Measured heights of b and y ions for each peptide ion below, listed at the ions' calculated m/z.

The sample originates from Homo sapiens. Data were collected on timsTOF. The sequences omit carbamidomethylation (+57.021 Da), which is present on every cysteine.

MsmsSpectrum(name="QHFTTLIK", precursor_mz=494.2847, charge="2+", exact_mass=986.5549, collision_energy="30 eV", peakList=[(260.20, 0.39, "y2"), (266.12, 0.34, "b2"), (373.28, 0.60, "y3"), (413.19, 0.18, "b3"), (474.33, 0.10, "y4"), (575.38, 0.67, "y5"), (615.29, 0.18, "b5"), (722.44, 1.00, "y6"), (728.37, 0.14, "b6"), (841.46, 0.17, "b7"), (859.50, 0.10, "y7")])

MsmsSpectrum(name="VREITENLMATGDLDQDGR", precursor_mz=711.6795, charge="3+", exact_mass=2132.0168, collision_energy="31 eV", peakList=[(232.14, 0.26, "y2"), (347.17, 0.12, "y3"), (421.72, 0.25, "b7^2"), (475.23, 0.31, "y4"), (478.26, 0.60, "b8^2"), (488.72, 0.66, "y9^2"), (498.30, 0.18, "b4"), (524.24, 0.61, "y10^2"), (543.78, 0.27, "b9^2"), (579.30, 0.38, "b10^2"), (589.76, 0.19, "y11^2"), (590.25, 0.38, "y5"), (599.35, 0.18, "b5"), (629.83, 0.39, "b11^2"), (658.34, 0.28, "b12^2"), (703.32, 0.17, "y13^2"), (703.34, 0.62, "y6"), (715.85, 0.21, "b13^2"), (728.39, 0.14, "b6"), (772.39, 0.23, "b14^2"), (818.36, 0.29, "y7"), (818.37, 0.17, "y15^2"), (829.91, 0.13, "b15^2"), (842.44, 0.56, "b7"), (875.39, 1.00, "y8"), (893.94, 0.18, "b16^2"), (955.52, 0.53, "b8"), (976.43, 0.25, "y9"), (1047.47, 0.21, "y10"), (1086.56, 0.13, "b9"), (1157.60, 0.11, "b10"), (1178.51, 0.27, "y11"), (1258.65, 0.07, "b11"), (1291.59, 0.13, "y12"), (1430.69, 0.10, "b13")])

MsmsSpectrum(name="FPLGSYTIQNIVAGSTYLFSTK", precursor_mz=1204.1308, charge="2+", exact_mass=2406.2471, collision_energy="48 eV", peakList=[(335.19, 0.53, "y3"), (482.26, 1.00, "y4"), (758.41, 0.37, "y6"), (766.38, 0.41, "b7"), (1003.51, 0.32, "y9"), (1007.52, 0.22, "b9"), (1234.65, 0.29, "b11"), (1528.80, 0.40, "y14"), (1641.88, 0.56, "y15")])

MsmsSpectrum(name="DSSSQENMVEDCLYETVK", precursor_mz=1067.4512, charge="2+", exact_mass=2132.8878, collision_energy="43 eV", peakList=[(290.10, 1.00, "b3"), (347.23, 0.70, "y3"), (476.27, 0.66, "y4"), (505.19, 0.89, "b5"), (634.23, 0.85, "b6"), (639.33, 0.86, "y5"), (748.27, 0.49, "b7"), (752.42, 0.77, "y6"), (879.31, 0.82, "b8"), (912.45, 0.61, "y7"), (978.38, 0.63, "b9"), (1027.48, 0.60, "y8"), (1107.43, 0.61, "b10"), (1156.52, 0.39, "y9"), (1222.45, 0.71, "b11"), (1255.59, 0.34, "y10"), (1495.57, 0.47, "b13"), (1500.67, 0.33, "y12")])

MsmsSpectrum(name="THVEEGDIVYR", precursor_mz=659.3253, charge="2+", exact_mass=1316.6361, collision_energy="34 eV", peakList=[(239.11, 0.64, "b2"), (338.18, 1.00, "y2"), (437.25, 0.62, "y3"), (467.22, 0.73, "b4"), (550.33, 0.30, "y4"), (596.27, 0.58, "b5"), (653.29, 0.50, "b6"), (722.38, 0.66, "y6"), (851.43, 0.59, "y7"), (980.47, 0.67, "y8"), (1079.54, 0.31, "y9")])